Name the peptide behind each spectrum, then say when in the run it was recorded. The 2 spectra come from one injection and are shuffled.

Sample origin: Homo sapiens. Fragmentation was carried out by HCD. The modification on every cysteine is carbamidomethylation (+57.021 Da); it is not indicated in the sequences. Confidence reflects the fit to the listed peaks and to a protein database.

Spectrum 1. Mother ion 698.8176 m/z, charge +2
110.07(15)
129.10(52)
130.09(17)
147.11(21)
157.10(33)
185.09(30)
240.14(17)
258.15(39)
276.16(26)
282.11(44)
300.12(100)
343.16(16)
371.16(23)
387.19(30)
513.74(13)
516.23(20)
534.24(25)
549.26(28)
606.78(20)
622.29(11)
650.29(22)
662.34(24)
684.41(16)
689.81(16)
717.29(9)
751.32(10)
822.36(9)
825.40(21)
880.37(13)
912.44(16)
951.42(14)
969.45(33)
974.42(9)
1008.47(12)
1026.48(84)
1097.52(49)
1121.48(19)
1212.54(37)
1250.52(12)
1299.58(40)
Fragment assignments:
  147.11 y1
  276.16 y2
  534.24 y4
  662.34 y5
  825.40 y6
  912.44 y7
  969.45 y8
  1026.48 y9
  513.74 y9++
  1097.52 y10
  549.26 y10++
  1212.54 y11
  606.78 y11++
  1299.58 y12
  650.29 y12++
  185.09 b2
  300.12 b3
  371.16 b4
  1121.48 b11
  1250.52 b12
  129.10 y1-H2O
  130.09 y1-NH3
  258.15 y2-H2O
  387.19 y3-H2O
  516.23 y4-H2O
  1008.47 y9-H2O
  282.11 b3-H2O
  717.29 b8-H2O
  974.42 b10-H2O
  157.10 a2
  343.16 a4
  689.81 prec-H2O++
Suggested sequence: PSDAGGSYKEEEK (secure)
RT: 36.1 min

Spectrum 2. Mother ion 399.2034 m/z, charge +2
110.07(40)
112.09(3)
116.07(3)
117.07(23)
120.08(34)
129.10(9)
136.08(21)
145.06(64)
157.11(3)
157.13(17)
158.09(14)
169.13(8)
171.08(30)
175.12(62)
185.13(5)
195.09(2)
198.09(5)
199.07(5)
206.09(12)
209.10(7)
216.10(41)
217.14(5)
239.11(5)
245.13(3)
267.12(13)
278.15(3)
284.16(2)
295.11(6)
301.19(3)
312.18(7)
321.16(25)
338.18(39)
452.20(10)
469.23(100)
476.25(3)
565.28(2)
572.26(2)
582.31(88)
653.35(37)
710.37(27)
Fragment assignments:
  175.12 y1
  338.18 y2
  469.23 y3
  582.31 y4
  653.35 y5
  710.37 y6
  145.06 b2
  216.10 b3
  157.11 y1-H2O
  158.09 y1-NH3
  321.16 y2-NH3
  452.20 y3-NH3
  565.28 y4-NH3
  198.09 b3-H2O
  117.07 a2
  157.13 internal AL-CO
  185.13 internal AL
  217.14 internal LM-CO
  245.13 internal LM
  267.12 internal MY-CO
  295.11 internal MY
  112.09 imm. R-NH3
  136.08 imm. Y
Suggested sequence: SGALMYR (secure)
RT: 27.9 min